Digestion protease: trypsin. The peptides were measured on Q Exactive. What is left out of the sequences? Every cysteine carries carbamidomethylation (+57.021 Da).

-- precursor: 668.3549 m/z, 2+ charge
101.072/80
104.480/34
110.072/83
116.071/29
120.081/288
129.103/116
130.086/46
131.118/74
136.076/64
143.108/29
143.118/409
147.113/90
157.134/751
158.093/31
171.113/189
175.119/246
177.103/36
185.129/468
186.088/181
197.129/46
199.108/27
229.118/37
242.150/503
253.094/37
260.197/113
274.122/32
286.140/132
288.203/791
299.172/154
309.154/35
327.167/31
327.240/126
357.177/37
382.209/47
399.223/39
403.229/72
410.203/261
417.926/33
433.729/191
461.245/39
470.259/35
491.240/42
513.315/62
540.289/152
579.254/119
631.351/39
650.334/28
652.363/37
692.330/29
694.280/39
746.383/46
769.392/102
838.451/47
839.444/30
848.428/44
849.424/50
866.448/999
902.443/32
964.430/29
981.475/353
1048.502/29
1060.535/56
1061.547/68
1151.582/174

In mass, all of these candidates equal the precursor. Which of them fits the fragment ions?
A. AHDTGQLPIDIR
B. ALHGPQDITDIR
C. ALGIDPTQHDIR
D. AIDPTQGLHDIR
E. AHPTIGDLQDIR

Which one? C, ALGIDPTQHDIR.

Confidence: 99%
Fragment ions: 101.072 [immonium Q], 110.072 [immonium H], 143.118 [LG-CO internal], 157.134 [a2], 158.093 [y1-NH3], 171.113 [LG internal], 175.119 [y1], 185.129 [b2], 199.108 [PT internal], 229.118 [ID internal], 242.150 [b3], 253.094 [HD internal], 286.140 [GID internal], 288.203 [y2], 309.154 [PTQ-H2O internal], 327.167 [PTQ internal], 399.223 [LGID internal], 403.229 [y3], 433.729 [y7²⁺], 470.259 [b5], 491.240 [y8²⁺], 540.289 [y4], 579.254 [PTQHD internal], 650.334 [y5-H2O], 769.392 [y6], 849.424 [y7-NH3], 866.448 [y7], 981.475 [y8], 1048.502 [b10], 1151.582 [y10]
Another precursor seems to contribute: LCGSGLDAVGSAAR, charge 2, m/z 667.33; its peaks: 274.122 [b2], 461.245 [y5], 631.351 [y7], 746.383 [y8], 1060.535 [y12]